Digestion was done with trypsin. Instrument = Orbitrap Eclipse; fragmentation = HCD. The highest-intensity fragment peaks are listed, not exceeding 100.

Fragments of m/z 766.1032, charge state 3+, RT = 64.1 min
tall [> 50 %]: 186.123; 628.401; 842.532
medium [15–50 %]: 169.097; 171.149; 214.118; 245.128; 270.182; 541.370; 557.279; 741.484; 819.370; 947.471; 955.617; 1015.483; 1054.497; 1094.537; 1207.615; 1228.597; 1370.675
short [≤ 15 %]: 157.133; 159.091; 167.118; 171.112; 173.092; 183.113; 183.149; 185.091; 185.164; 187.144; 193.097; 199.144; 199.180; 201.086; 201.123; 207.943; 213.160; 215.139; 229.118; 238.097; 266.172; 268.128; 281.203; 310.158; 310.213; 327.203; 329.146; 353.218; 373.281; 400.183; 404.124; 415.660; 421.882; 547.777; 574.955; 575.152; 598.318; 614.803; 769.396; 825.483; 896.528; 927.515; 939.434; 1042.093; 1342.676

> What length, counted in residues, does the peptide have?
It contains 22 residues.

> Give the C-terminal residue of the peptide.
Lysine, written K.

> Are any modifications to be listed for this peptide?
Yes. Mods: carbamidomethylation on C11.

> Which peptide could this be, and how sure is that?
NVGEIKALAGC[+57.0215]DLLTISPALLK 99%

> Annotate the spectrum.
- y3, 373.28
- y3^2, 187.14
- y5, 541.37
- y6, 628.40
- y7, 741.48
- y8, 842.53
- y9, 955.62
- y20^2, 1042.09
- b2, 214.12
- b4, 400.18
- b8, 825.48
- b12, 1228.60
- b12^2, 614.80
- a2, 186.12
- int(PA), 169.10
- int(IS-18), 183.11
- int(SP), 185.09
- int(IS), 201.12
- int(LT), 215.14
- int(DL), 229.12
- int(AGC[+57.0215]D), 404.12

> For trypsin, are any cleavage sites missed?
1, C-terminal to K6.

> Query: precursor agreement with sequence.
Theoretical m/z = 766.1030, thus error = +0.2 ppm.

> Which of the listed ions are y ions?
y3, y5, y6, y7, y8, y9 and y20.